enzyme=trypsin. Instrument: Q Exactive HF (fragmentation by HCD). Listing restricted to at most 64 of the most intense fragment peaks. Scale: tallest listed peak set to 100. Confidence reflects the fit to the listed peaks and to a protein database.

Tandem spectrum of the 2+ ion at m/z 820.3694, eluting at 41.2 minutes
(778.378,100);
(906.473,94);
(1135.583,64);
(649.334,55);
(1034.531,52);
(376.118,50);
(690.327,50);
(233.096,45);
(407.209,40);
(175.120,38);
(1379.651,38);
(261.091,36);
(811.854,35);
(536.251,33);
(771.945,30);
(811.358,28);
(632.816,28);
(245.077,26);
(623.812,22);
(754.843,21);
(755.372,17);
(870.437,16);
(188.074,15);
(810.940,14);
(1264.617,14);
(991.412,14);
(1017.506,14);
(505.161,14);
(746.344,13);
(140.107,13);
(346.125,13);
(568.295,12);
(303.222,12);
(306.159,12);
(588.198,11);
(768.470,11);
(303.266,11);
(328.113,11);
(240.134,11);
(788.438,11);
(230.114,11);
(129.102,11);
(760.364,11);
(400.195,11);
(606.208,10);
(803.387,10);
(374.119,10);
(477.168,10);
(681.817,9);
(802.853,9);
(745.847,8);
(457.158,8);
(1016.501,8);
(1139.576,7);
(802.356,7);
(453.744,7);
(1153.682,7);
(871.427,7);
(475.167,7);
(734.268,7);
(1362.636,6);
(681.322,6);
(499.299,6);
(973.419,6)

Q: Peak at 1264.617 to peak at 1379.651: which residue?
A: The spacing of 115.034 matches aspartate (D), whose residue mass is 115.027.

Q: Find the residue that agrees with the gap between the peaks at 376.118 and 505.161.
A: The spacing comes out at 129.043. That corresponds to glutamate (E), residue mass 129.043.

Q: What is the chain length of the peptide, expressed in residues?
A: Its length is 13 residues.

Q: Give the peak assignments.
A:
mz,ion
175.120,y1
230.114,internal-TQ
233.096,a2
245.077,internal-ED
261.091,b2
306.159,y2
328.113,internal-DET-H2O
346.125,internal-DET
374.119,internal-EDE
376.118,b3
407.209,y3
453.744,y7²⁺
475.167,internal-EDET
477.168,a4
505.161,b4
536.251,y4
568.295,y9²⁺
588.198,b5-H2O
606.208,b5
623.812,y10-H2O²⁺
632.816,y10²⁺
649.334,y5
681.322,y11-H2O²⁺
681.817,y11-NH3²⁺
690.327,y11²⁺
734.268,b6
745.847,y12-H2O²⁺
746.344,y12-NH3²⁺
754.843,y12²⁺
760.364,y6-H2O
778.378,y6
811.358,p-H2O²⁺
811.854,p-NH3²⁺
906.473,y7
991.412,b8
1017.506,y8-NH3
1034.531,y8
1135.583,y9
1264.617,y10
1379.651,y11

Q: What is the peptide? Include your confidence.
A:
1) MEDETQKELETMR 0.99

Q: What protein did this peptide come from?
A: Phosphatidylinositol transfer protein beta isoform (PITPNB, P48739), residues 246 to 258.

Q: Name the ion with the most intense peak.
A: The identity of the m/z 778.378 peak is y6: the last 6 residues (ELETMR), charge 1+.

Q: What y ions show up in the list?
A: y1, y2, y3, y4, y5, y6, y7, y8, y9, y10, y11 and y12.

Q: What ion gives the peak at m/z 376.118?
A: It is b3 at m/z 376.118: the first 3 residues (MED), charge 1+.